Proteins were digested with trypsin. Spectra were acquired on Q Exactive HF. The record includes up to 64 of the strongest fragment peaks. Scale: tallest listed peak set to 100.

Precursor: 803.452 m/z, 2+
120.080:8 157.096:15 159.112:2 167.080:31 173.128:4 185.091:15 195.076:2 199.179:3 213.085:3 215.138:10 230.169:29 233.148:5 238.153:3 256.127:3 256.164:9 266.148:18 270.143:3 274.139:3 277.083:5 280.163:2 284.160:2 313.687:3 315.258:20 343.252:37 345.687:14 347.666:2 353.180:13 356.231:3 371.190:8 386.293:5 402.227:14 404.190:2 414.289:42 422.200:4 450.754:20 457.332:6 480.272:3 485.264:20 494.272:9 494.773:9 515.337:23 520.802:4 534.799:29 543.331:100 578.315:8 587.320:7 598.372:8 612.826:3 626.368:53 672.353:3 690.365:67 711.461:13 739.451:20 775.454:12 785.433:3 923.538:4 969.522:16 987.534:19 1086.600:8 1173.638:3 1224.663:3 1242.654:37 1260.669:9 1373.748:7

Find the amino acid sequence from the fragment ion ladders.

Precursor record: m/z 803.452 | charge 2+ | neutral mass 1604.889 Da.

b-ion ladder, read starting at the N-terminus, from a single proton (1.007):
b1 343.252: +342.245 = L/I with the terminal +229.16
b2 414.289: +71.037 = A
b3 543.331: +129.042 = E
b4 690.365: +147.034 = M(+15.99)
b? 987.534: +297.169 = a gap, left open
b? 1086.600: +99.066 = V
b? 1173.638: +87.038 = S
b? 1260.669: +87.031 = S
b? 1373.748: +113.079 = L/I
End of the b ladder to MH+ - H2O: 214.14 = a gap that fits L/I + T (order open)

That gives [TMT6plex]-LAEM[Oxidation]<gap 297.169>VSSL<gap 214.14>; these steps do not settle the rest. Any L could be I.

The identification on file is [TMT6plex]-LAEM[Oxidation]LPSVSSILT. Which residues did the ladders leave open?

LPS accounts for the 297.169 gap (calc. 297.169).
LT accounts for the 214.14 gap (calc. 214.132).
Its calculated mass is 1604.890 Da, and the precursor gives 1604.889.

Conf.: 99%
Peak identities: b(3) at 543.331, b(4) at 690.365, b(4)-CH4SO at 626.368, b(2) at 414.289, b(10)-H2O at 1242.654, b(1) at 343.252, internal PS-H2O at 167.080, cleaved tag at 230.169, a(3) at 515.337, b(5)-CH4SO at 739.451, a(1) at 315.258, b(7) at 987.534, internal PSV-H2O at 266.148, b(7)-H2O at 969.522, internal PS-CO at 157.096, internal PS at 185.091, y(2)-H2O at 215.138, b(10) at 1260.669, internal PSVS at 371.190, b(8) at 1086.600, b(11) at 1373.748, y(2) at 233.148, a(2) at 386.293, internal EM[Oxidation] at 277.083, b(7)-CH4SO at 923.538, internal SVS-H2O at 256.127, b(9) at 1173.638, b(5)-H2O at 785.433, b(4)-H2O at 672.353, internal SVS at 274.139, internal PSV at 284.160